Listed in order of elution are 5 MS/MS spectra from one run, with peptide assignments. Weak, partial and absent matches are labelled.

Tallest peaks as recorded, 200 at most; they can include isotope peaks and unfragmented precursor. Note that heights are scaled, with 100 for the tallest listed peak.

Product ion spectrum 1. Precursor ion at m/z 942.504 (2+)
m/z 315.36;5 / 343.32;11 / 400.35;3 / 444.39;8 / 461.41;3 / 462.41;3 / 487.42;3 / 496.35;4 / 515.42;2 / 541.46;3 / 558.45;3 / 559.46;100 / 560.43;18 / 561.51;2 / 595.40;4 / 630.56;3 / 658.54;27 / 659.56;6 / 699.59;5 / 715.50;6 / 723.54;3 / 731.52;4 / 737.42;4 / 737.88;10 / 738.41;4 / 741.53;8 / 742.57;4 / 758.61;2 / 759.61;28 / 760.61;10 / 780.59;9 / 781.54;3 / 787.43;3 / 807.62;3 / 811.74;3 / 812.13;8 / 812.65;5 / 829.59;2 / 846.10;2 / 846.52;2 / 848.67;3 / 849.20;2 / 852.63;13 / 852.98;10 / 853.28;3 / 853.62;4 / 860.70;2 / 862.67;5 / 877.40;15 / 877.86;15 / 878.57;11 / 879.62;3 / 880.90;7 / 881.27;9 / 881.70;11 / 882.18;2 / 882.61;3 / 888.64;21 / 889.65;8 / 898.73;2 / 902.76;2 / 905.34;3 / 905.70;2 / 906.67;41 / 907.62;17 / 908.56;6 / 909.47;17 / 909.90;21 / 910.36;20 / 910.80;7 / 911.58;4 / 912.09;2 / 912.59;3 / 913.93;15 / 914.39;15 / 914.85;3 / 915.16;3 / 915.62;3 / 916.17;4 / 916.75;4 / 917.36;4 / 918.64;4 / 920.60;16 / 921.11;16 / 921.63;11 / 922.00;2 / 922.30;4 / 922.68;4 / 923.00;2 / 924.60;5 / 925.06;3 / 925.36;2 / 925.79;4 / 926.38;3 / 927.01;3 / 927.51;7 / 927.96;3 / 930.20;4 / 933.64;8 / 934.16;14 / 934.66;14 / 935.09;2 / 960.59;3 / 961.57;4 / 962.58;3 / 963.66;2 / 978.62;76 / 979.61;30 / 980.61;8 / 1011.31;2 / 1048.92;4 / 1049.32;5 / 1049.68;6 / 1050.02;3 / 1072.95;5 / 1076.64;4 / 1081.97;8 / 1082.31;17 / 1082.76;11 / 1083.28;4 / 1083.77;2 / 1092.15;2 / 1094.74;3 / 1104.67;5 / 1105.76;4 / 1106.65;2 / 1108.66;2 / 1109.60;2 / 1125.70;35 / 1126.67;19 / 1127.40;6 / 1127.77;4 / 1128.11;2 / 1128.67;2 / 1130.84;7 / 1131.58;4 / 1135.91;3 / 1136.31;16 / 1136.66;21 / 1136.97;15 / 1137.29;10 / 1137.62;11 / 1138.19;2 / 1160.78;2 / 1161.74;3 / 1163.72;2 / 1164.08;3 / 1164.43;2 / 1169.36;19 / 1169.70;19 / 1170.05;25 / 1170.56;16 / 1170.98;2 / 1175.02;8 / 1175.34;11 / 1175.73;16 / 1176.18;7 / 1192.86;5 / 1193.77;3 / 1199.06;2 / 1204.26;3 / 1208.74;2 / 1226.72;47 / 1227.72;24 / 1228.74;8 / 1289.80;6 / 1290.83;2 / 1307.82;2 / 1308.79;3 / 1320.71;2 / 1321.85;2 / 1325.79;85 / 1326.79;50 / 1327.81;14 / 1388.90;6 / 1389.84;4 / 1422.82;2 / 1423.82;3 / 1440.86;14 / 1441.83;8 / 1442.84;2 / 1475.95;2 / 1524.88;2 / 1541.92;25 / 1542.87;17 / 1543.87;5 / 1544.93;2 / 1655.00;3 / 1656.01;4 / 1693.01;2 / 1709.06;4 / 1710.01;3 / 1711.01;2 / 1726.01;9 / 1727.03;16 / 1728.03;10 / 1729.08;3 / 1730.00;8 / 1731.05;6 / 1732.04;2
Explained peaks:
496.35 y4
595.40 y5
723.54 y6
780.59 y7
881.70 y8
978.62 y9
1125.70 y10
1226.72 y11
1325.79 y12
1440.86 y13
1541.92 y14
343.32 b1
444.39 b2
559.46 b3
658.54 b4
759.61 b5
906.67 b6
1104.67 b8
1161.74 b9
1289.80 b10
1388.90 b11
1475.95 b12
960.59 y9-H2O
961.57 y9-NH3
1108.66 y10-NH3
1208.74 y11-H2O
1307.82 y12-H2O
1308.79 y12-NH3
1422.82 y13-H2O
1423.82 y13-NH3
1524.88 y14-NH3
541.46 b3-H2O
741.53 b5-H2O
888.64 b6-H2O
1693.01 b14-NH3
315.36 a1
630.56 a4
731.52 a5
933.64 parent-H2O^2+
560.43 b3 iso1
659.56 b4 iso1
760.61 b5 iso1
781.54 y7 iso1
907.62 b6 iso1
962.58 y9-NH3 iso1
979.61 y9 iso1
1105.76 b8 iso1
1126.67 y10 iso1
1227.72 y11 iso1
1290.83 b10 iso1
1326.79 y12 iso1
1389.84 b11 iso1
1441.83 y13 iso1
1542.87 y14 iso1
Best candidate: [+229.1629]-LTN[+0.9840]VTFPTGQVSSFR
Reliability: 99%
Other candidates: none
Molecular formula: C82[13C]4H135N20[15N]O26; Cleavages seen: 12 of 14; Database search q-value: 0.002; From protein: Teneurin-4 (Tenm4, Q3UHK6)

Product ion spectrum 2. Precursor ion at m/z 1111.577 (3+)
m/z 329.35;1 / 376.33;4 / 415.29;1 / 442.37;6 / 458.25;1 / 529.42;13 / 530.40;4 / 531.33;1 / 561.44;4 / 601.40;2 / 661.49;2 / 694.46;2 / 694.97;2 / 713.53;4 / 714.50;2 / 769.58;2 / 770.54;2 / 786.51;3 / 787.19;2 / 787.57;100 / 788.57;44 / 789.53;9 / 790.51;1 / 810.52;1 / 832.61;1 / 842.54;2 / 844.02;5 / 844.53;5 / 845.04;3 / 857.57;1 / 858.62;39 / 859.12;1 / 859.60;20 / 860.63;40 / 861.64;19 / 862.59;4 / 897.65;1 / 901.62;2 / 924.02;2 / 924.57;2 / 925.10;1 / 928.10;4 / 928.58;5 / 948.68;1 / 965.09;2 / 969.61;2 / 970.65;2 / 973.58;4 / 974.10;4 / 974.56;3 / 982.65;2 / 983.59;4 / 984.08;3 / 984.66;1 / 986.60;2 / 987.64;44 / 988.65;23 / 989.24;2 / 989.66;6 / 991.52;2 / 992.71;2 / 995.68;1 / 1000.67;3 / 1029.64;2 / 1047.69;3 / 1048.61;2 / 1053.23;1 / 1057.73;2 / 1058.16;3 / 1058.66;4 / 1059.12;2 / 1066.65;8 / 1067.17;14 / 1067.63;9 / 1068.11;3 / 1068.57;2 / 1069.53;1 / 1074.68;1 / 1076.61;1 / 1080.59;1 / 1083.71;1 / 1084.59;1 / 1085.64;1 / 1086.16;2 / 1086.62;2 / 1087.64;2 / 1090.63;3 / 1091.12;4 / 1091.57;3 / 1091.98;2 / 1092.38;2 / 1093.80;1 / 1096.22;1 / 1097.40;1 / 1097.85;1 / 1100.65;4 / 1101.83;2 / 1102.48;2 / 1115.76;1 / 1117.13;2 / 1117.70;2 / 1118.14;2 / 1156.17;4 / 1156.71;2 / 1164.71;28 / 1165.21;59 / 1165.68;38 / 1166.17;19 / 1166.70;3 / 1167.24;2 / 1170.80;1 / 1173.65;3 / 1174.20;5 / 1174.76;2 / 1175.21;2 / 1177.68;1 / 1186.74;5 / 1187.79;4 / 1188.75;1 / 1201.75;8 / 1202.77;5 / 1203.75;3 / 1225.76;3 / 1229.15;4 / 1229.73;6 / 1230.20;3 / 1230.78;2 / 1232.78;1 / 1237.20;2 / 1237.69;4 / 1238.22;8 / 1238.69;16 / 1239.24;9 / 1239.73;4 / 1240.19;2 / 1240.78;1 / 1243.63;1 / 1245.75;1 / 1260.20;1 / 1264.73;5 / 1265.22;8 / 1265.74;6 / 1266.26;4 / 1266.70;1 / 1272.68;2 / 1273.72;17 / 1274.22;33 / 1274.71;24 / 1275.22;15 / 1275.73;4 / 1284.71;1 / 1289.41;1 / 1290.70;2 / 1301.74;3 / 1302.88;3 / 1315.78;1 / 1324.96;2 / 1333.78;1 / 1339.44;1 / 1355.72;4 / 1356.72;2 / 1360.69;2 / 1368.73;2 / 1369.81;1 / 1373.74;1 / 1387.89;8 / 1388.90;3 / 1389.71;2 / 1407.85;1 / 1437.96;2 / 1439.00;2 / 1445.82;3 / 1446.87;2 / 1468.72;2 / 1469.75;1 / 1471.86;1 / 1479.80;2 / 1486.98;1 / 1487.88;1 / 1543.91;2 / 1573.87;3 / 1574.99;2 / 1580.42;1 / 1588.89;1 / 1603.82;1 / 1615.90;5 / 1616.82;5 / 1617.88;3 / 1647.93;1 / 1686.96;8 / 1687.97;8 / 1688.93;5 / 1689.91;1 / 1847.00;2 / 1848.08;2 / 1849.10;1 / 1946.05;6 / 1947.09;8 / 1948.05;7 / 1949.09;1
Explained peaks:
376.33 y1
561.44 y3
787.57 y5
858.62 y6
987.64 y7
1201.75 y9
601.40 y9^2+
1387.89 y10
442.37 b2
529.42 b3
713.53 b5
860.63 b6
1186.74 b10
1445.82 b13
1573.87 b14
1686.96 b15
844.02 b15^2+
1946.05 b17
973.58 b17^2+
1066.65 b18^2+
1117.13 b19^2+
1173.65 b20^2+
1238.22 b21^2+
1273.72 b22^2+
969.61 y7-H2O
970.65 y7-NH3
1164.71 b20-H2O^2+
530.40 b3 iso1
788.57 y5 iso1
861.64 b6 iso1
988.65 y7 iso1
1187.79 b10 iso1
1202.77 y9 iso1
1388.90 y10 iso1
1446.87 b13 iso1
1574.99 b14 iso1
1687.97 b15 iso1
1947.09 b17 iso1
Best candidate: [+229.1629]-VLSPSFPGTAN[+0.9840]GSQLC[+57.0215]VWTIEAPEGQK[+229.1629]
Reliability: 85%
Other candidates: none
Molecular formula: C143[13C]8H236N34[15N]2O46S; Cleavages seen: 16 of 26; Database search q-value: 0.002; From protein: Seizure 6-like protein (Sez6l, Q6P1D5)

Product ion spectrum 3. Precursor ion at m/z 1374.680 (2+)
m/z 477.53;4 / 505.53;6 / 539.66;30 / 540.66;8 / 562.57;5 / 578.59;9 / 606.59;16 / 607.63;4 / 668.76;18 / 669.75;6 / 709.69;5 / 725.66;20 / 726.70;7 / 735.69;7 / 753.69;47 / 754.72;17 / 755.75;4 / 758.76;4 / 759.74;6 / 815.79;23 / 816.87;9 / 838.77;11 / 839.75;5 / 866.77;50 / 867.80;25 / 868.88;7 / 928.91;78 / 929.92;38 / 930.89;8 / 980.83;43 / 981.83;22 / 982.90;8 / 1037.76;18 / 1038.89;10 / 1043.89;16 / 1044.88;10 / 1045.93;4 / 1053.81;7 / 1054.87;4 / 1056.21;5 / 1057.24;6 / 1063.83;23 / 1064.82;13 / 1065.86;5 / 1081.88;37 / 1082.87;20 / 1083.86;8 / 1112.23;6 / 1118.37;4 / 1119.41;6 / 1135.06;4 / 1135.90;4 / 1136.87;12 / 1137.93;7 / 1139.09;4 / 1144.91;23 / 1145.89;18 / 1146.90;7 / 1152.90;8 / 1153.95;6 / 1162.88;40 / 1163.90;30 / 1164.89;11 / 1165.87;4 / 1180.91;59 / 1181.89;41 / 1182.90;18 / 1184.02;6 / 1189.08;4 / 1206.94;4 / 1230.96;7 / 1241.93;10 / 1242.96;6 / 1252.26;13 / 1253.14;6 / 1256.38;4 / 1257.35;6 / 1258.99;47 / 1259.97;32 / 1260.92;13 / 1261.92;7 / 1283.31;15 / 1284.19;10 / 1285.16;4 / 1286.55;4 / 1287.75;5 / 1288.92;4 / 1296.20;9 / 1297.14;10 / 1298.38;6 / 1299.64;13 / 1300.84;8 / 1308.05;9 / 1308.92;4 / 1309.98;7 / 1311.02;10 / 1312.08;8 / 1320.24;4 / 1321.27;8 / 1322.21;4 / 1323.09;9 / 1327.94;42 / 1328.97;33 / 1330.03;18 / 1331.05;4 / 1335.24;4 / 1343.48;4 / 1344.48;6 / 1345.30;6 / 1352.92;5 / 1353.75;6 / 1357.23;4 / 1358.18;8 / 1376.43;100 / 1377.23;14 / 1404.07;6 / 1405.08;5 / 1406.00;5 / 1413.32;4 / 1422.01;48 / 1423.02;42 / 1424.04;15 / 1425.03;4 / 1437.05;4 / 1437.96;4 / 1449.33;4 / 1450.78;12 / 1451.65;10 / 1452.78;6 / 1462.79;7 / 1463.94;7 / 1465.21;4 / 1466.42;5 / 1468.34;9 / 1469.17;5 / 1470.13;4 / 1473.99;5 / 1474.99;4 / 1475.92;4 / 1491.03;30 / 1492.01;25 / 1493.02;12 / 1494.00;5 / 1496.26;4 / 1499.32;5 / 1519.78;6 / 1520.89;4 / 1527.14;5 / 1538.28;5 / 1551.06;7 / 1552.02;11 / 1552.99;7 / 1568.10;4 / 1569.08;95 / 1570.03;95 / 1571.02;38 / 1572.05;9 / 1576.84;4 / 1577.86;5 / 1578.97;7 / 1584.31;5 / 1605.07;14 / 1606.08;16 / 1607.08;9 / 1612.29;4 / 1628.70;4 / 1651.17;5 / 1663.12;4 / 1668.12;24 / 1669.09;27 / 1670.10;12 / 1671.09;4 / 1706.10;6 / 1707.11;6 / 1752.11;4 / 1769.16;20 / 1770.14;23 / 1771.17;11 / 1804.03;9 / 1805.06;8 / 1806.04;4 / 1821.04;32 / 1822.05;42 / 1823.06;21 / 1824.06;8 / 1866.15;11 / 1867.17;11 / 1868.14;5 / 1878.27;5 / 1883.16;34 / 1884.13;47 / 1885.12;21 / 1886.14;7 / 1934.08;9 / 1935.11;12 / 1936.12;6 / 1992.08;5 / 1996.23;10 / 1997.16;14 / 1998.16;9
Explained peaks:
539.66 y2
668.76 y3
815.79 y4
928.91 y5
1043.89 y6
1144.91 y7
1258.99 y8
1422.01 y9
1569.08 y10
1668.12 y11
1769.16 y12
1883.16 y13
1996.23 y14
505.53 b2
606.59 b3
753.69 b4
866.77 b5
980.83 b6
1081.88 b7
1180.91 b8
1327.94 b9
1491.03 b10
1605.07 b11
1706.10 b12
1821.04 b13
1934.08 b14
1241.93 y8-NH3
1404.07 y9-H2O
1551.06 y10-H2O
1552.02 y10-NH3
1651.17 y11-NH3
735.69 b4-H2O
1063.83 b7-H2O
1162.88 b8-H2O
1309.98 b9-H2O
1311.02 b9-NH3
1473.99 b10-NH3
1804.03 b13-NH3
477.53 a2
578.59 a3
725.66 a4
838.77 a5
1053.81 a7
1152.90 a8
540.66 y2 iso1
607.63 b3 iso1
669.75 y3 iso1
754.72 b4 iso1
816.87 y4 iso1
867.80 b5 iso1
929.92 y5 iso1
981.83 b6 iso1
1044.88 y6 iso1
1082.87 b7 iso1
1145.89 y7 iso1
1181.89 b8 iso1
1242.96 y8-NH3 iso1
1259.97 y8 iso1
1312.08 b9-NH3 iso1
1328.97 b9 iso1
1423.02 y9 iso1
1474.99 b10-NH3 iso1
1492.01 b10 iso1
1552.99 y10-NH3 iso1
1570.03 y10 iso1
1606.08 b11 iso1
1669.09 y11 iso1
1707.11 b12 iso1
1770.14 y12 iso1
1805.06 b13-NH3 iso1
1822.05 b13 iso1
1884.13 y13 iso1
1935.11 b14 iso1
1997.16 y14 iso1
Best candidate: [+229.1629]-N[+0.9840]C[+57.0215]TFINTVFYNTDLFEYK[+229.1629]
Reliability: 95%
Other candidates: none
Molecular formula: C122[13C]8H188N24[15N]2O37S; Cleavages seen: 15 of 17; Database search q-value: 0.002; From protein: Synaptic vesicle glycoprotein 2A (Sv2a, Q9JIS5)

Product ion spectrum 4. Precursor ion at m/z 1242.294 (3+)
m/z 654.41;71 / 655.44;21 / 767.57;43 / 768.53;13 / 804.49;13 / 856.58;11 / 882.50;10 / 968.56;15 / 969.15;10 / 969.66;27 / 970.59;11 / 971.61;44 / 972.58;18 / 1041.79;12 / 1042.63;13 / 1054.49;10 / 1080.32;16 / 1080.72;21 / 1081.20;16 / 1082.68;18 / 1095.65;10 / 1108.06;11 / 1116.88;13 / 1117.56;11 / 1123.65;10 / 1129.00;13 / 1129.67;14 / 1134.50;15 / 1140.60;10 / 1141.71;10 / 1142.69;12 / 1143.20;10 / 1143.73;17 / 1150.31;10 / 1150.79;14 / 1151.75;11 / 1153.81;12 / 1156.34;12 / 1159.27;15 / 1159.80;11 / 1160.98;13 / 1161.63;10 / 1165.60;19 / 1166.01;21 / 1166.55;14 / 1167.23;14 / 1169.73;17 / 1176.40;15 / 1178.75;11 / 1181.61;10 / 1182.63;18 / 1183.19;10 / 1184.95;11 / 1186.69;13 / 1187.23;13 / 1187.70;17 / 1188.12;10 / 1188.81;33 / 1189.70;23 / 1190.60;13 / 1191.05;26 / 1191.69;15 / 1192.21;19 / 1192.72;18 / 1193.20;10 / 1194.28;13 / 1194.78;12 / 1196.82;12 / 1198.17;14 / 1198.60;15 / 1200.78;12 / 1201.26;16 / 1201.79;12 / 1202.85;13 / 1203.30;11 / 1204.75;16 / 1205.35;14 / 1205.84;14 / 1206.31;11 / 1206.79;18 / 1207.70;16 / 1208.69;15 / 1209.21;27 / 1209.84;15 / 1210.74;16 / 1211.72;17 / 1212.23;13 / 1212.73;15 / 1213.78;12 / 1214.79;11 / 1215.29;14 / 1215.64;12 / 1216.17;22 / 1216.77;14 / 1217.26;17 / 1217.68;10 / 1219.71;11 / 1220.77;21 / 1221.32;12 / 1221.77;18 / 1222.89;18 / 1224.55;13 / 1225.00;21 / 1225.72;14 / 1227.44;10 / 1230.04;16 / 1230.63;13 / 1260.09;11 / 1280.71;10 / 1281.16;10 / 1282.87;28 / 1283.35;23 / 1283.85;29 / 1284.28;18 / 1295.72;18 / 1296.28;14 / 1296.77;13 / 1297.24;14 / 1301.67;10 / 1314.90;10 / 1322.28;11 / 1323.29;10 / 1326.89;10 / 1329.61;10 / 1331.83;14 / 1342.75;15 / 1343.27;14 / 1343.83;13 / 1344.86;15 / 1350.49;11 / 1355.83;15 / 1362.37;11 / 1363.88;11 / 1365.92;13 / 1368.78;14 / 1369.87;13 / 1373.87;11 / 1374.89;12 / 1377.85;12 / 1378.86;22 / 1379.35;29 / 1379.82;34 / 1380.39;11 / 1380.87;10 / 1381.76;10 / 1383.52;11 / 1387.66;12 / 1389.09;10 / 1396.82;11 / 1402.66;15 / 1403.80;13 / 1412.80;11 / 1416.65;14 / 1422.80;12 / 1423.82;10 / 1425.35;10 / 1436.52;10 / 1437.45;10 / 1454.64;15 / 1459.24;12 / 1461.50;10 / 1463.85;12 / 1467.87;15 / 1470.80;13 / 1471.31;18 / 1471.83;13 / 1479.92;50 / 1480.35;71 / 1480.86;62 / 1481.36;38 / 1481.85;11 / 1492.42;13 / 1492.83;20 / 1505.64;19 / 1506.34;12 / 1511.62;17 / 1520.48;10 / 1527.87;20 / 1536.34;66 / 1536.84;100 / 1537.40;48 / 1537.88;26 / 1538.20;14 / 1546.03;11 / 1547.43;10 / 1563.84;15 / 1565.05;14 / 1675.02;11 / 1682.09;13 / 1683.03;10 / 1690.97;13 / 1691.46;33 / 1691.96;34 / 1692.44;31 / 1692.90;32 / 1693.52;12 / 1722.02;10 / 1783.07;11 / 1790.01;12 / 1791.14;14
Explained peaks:
654.41 y6
767.57 y7
882.50 y8
969.66 y9
1082.68 y10
1219.71 y11
1379.82 y12
1492.83 y13
1563.84 y14
1722.02 y16
968.56 y18^2+
1191.69 y22^2+
1377.85 y26^2+
1691.96 y32^2+
856.58 b6
971.61 b7
1042.63 b8
1143.73 b9
1675.02 b14
1790.01 b15
1322.28 b23^2+
1378.86 b24^2+
1479.92 b26^2+
1536.34 b27^2+
1690.97 b30^2+
655.44 y6 iso1
768.53 y7 iso1
970.59 y9 iso1
972.58 b7 iso1
1791.14 b15 iso1
Best candidate: [+229.1629]-LPSSLEN[+0.9840]ATSLSLMN[+0.9840]LTGTALC[+57.0215]HLSDIPPDGIR
Reliability: 80%
Other candidates: none

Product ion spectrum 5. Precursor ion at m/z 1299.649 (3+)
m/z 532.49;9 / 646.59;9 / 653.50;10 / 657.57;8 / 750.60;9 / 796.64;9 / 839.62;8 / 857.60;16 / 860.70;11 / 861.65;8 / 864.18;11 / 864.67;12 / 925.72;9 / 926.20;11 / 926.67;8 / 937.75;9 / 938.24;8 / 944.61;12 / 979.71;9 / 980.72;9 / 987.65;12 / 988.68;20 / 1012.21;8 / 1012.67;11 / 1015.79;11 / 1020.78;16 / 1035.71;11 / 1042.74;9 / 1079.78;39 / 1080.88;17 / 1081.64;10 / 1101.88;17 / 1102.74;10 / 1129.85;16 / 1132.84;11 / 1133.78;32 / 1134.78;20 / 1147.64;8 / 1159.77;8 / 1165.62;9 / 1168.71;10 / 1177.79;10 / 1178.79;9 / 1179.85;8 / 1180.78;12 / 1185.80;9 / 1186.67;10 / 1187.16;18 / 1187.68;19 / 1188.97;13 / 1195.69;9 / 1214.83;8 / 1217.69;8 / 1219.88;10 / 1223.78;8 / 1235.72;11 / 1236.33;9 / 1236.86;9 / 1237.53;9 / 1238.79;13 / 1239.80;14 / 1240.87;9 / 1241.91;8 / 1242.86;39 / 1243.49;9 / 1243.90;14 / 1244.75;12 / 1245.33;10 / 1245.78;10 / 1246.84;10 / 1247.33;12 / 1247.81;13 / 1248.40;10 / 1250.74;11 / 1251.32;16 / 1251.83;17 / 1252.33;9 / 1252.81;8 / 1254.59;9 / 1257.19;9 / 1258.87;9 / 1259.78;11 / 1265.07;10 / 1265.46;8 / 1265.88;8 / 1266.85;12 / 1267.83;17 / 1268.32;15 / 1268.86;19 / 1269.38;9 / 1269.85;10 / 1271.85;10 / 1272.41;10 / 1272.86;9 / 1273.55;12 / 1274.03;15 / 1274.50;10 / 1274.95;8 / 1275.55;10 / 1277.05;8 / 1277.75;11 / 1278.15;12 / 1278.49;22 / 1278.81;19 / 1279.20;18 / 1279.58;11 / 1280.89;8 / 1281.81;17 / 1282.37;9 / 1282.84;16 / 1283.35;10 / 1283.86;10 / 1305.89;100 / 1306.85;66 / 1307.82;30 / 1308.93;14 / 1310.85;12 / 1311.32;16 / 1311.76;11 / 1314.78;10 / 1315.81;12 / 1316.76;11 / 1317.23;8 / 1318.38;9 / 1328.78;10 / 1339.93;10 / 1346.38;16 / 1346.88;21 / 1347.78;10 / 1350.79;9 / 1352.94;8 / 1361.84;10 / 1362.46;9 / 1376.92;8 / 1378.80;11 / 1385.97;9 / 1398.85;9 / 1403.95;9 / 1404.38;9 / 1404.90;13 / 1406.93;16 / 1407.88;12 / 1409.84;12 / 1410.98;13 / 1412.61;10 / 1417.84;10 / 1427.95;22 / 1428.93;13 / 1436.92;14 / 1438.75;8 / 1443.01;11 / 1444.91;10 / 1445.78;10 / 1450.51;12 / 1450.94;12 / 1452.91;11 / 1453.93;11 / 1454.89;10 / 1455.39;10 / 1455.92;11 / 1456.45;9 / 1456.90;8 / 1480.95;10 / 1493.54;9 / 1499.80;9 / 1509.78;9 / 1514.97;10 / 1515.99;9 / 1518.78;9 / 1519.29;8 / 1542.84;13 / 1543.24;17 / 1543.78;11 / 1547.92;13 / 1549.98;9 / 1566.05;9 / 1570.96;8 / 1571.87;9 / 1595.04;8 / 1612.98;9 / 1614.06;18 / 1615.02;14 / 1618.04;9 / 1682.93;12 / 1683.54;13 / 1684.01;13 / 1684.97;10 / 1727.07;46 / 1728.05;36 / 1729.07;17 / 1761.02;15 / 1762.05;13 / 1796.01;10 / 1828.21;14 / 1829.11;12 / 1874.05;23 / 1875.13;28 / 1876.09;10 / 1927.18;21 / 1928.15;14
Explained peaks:
532.49 y4
646.59 y5
860.70 y7
988.68 y8
1101.88 y9
1238.79 y10
1385.97 y11
1514.97 y12
1727.07 y14
1874.05 y15
937.75 y15^2+
857.60 b6
1133.78 b8
1280.89 b9
1409.84 b10
1682.93 b12
1796.01 b13
1012.67 b15^2+
1398.85 b21^2+
1455.39 b22^2+
1683.54 b26^2+
1612.98 y13-NH3
839.62 b6-H2O
861.65 y7 iso1
1102.74 y9 iso1
1410.98 b10 iso1
1515.99 y12 iso1
1728.05 y14 iso1
1875.13 y15 iso1
Best candidate: [+229.1629]-DALAQEYLM[+15.9949]EC[+57.0215]IIQ[+0.9840]VFPDEFHLQTLNPFLR
Reliability: 40%
Other candidates: [+229.1629]-DALAQEYLM[+15.9949]EC[+57.0215]IIQVFPDEFHLQTLNPFLR picked at isotope +1 - 15%

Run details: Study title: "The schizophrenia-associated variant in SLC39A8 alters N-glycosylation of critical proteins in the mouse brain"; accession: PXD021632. Material from Mus musculus was analysed. The study asks whether the schizophrenia-associated A391T variant of the manganese transporter SLC39A8 changes protein N-glycosylation in the brain, using homozygous knock-in mice compared with wild type. Cortex N-glycopeptides from several mice were enriched, TMT-labelled, pooled and fractionated by high-pH reversed phase. These runs are fractions of one multiplexed pool. Experimental condition: material: cerebral cortex; time: adult; extract: N-glycopeptides (HILIC and multi-lectin enrichment, PNGase F deglycosylated); fraction: 13. The peptides result from digestion with trypsin. Spectra from Orbitrap Fusion Lumos, fragmentation method CID. Fragment masses are of low resolution, good to about 0.5 m/z.